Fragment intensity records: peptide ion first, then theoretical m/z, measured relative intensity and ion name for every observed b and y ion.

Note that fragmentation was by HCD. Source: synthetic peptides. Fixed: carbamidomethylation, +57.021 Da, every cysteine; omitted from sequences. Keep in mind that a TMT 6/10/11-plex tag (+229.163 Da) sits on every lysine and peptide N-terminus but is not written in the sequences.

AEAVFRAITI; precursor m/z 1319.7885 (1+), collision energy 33
[
• 301.207 — 90 b1+
• 430.250 — 320 b2+
• 501.287 — 549 b3+
• 573.372 — 80 y5+
• 600.355 — 919 b4+
• 720.440 — 110 y6+
• 747.424 — 370 b5+
• 819.509 — 100 y7+
• 890.546 — 999 y8+
• 903.525 — 649 b6+
• 974.562 — 180 b7+
• 1087.646 — 150 b8+
• 1188.694 — 170 b9+
]

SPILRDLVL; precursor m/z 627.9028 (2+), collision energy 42
[
• 132.102 — 88 y1+
• 231.170 — 209 y2+
• 317.202 — 637 b1+
• 398.766 — 198 b5++
• 414.255 — 33 b2+
• 456.279 — 999 b6++
• 512.821 — 230 b7++
• 527.339 — 867 b3+
• 562.355 — 143 b8++
• 615.382 — 99 y5+
• 640.423 — 362 b4+
• 728.466 — 110 y6+
• 841.551 — 44 y7+
• 938.603 — 659 y8+
• 1024.635 — 33 b7+
]

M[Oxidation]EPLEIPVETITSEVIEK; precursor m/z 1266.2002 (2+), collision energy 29
[
• 376.276 — 260 y1+
• 377.206 — 90 b1+
• 505.318 — 140 y2+
• 506.248 — 290 b2+
• 618.402 — 160 y3+
• 716.385 — 50 b4+
• 717.471 — 70 y4+
• 845.428 — 340 b5+
• 933.545 — 90 y6+
• 958.512 — 689 b6+
• 1013.580 — 30 y16++
• 1034.593 — 130 y7+
• 1147.677 — 50 y8+
• 1154.633 — 50 b8+
• 1248.725 — 140 y9+
• 1283.675 — 50 b9+
• 1377.767 — 90 y10+
• 1384.723 — 20 b10+
• 1476.836 — 30 y11+
• 1497.807 — 50 b11+
• 1573.889 — 999 y12+
• 1598.855 — 20 b12+
• 1686.973 — 150 y13+
• 1814.929 — 30 b14+
]

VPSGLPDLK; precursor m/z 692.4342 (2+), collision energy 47
[
• 329.239 — 909 b1+
• 376.276 — 619 y1+
• 426.291 — 30 b2+
• 489.360 — 999 y2+
• 513.323 — 90 b3+
• 570.345 — 200 b4+
• 604.387 — 130 y3+
• 683.429 — 80 b5+
• 701.440 — 669 y4+
• 814.524 — 30 y5+
• 871.545 — 40 y6+
• 895.509 — 30 b7+
• 958.577 — 30 y7+
• 1055.630 — 70 y8+
]

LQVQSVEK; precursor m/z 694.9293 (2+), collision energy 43
[
• 343.254 — 869 b1+
• 376.276 — 529 y1+
• 471.313 — 999 b2+
• 505.318 — 300 y2+
• 570.381 — 280 b3+
• 604.387 — 130 y3+
• 691.419 — 200 y4+
• 698.440 — 230 b4+
• 785.472 — 160 b5+
• 819.477 — 110 y5+
• 884.540 — 40 b6+
• 918.546 — 60 y6+
• 1013.583 — 30 b7+
• 1046.604 — 30 y7+
]

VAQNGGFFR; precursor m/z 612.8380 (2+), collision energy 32
[
• 175.119 — 629 y1+
• 322.187 — 70 y2+
• 329.239 — 599 b1+
• 400.276 — 240 b2+
• 469.256 — 20 y3+
• 526.277 — 20 y4+
• 528.334 — 170 b3+
• 583.299 — 130 y5+
• 642.377 — 120 b4+
• 697.342 — 160 y6+
• 699.399 — 80 b5+
• 756.420 — 569 b6+
• 825.400 — 190 y7+
• 896.437 — 999 y8+
• 903.489 — 579 b7+
• 1050.557 — 310 b8+
]

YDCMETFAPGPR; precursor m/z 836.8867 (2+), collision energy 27
[
• 175.119 — 120 y1+
• 272.172 — 30 y2+
• 329.193 — 40 y3+
• 393.234 — 350 b1+
• 426.246 — 450 y4+
• 497.283 — 160 y5+
• 508.260 — 999 b2+
• 644.352 — 100 y6+
• 668.291 — 120 b3+
• 745.399 — 370 y7+
• 799.332 — 80 b4+
• 874.442 — 140 y8+
• 928.374 — 270 b5+
• 1005.482 — 100 y9+
• 1029.422 — 110 b6+
• 1165.513 — 509 y10+
• 1176.490 — 170 b7+
• 1247.527 — 559 b8+
• 1280.540 — 190 y11+
• 1401.602 — 50 b10+
]

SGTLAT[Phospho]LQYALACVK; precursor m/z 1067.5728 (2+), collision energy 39
[
• 317.202 — 190 b1+
• 374.224 — 90 b2+
• 376.276 — 999 y1+
• 475.271 — 390 b3+
• 475.344 — 270 y2+
• 588.355 — 360 b4+
• 635.375 — 370 y3+
• 659.393 — 210 b5+
• 706.412 — 270 y4+
• 819.496 — 180 y5+
• 890.533 — 130 y6+
• 1053.596 — 160 y7+
• 1181.655 — 100 y8+
• 1294.739 — 70 y9+
]

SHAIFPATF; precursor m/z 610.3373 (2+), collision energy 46
[
• 166.086 — 120 y1+
• 267.134 — 70 y2+
• 317.202 — 160 b1+
• 319.695 — 30 b4++
• 454.261 — 729 b2+
• 525.298 — 999 b3+
• 638.382 — 260 b4+
• 785.451 — 50 b5+
]